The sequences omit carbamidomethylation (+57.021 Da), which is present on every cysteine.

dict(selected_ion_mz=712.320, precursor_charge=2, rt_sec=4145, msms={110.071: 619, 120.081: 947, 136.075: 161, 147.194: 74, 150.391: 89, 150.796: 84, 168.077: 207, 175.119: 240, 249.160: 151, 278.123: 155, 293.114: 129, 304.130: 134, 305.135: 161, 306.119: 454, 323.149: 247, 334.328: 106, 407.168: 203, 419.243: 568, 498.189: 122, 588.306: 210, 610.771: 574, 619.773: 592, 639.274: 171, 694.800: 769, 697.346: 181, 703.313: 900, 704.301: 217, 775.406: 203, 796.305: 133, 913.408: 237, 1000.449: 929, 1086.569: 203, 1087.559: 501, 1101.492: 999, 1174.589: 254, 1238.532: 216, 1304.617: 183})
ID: QGHTSSEYDMLR
Confidence: 99%
Also possible: none close
Modified residues: none
Elemental formula: C58H90N18O22S
Share of listed intensity explained: 63%
Cleavages seen: 7 of 11
Measured neutral mass: 1422.625 Da
Explained peaks:
110.071: immonium H
136.075: immonium Y
168.077: b2-H2O
175.119: y1
293.114: EY internal
305.135: b3-H2O
306.119: b3-NH3
323.149: b3
407.168: b4-NH3
419.243: y3
610.771: y10-H2O++
619.773: y10++
639.274: y11-H2O++
697.346: y5
703.313: prec-H2O++
913.408: y7
1000.449: y8
1101.492: y9
1238.532: y10

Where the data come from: Sample species: Homo sapiens. Proteins were cut into peptides with trypsin. Method used for fragmentation: HCD.